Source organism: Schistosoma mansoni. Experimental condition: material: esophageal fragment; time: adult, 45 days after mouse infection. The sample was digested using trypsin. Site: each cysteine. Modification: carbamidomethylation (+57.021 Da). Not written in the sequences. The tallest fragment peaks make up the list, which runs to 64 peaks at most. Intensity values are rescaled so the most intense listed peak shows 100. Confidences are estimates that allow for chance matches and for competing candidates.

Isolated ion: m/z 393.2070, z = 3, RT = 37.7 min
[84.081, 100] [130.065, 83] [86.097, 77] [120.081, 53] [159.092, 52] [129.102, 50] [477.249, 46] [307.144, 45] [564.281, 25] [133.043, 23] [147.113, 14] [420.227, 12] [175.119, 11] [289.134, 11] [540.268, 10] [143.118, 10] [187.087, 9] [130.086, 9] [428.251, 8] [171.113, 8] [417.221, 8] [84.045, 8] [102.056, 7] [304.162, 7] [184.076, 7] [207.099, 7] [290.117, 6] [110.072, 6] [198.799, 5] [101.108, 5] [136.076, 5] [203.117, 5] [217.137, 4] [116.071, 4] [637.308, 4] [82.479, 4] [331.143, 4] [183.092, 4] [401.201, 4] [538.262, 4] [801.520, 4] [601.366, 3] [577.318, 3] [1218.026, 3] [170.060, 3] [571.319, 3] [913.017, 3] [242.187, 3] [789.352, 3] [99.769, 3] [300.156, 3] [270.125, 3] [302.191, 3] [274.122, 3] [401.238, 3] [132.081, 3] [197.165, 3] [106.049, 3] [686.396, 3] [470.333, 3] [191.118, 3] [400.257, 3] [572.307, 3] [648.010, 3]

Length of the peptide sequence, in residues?
It has 10 residues.

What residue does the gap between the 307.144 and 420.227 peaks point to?
The difference is 113.083, which corresponds to leucine or isoleucine (L/I), residue mass 113.084.

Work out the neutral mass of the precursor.
The m/z less the proton mass (1.00728), all multiplied by 3, is 1176.599 Da.

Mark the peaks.
immonium E-H2O = 84.05; immonium K-NH3 = 84.08; immonium L/I = 86.10; a1 = 101.11; immonium E = 102.06; y1-H2O = 129.10; y1-NH3 = 130.09; immonium C(cam) = 133.04; y1 = 147.11; immonium W = 159.09; b2 = 242.19; y2-H2O = 289.13; y2-NH3 = 290.12; LGE internal = 300.16; y2 = 307.14; GLC internal = 331.14; a4 = 400.26; y3 = 420.23; b4 = 428.25; y4 = 477.25; y5 = 564.28

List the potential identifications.
KLGEWSGLCK
Conf.: near certain
Other contenders: none

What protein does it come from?
40S ribosomal protein S12 (G4VAJ9), residues 78 to 87.

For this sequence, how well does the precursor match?
Compared with the calculated m/z (393.2060), the error amounts to +2.6 ppm.

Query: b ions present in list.
b2 and b4.

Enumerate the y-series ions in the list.
y1, y2, y3, y4 and y5.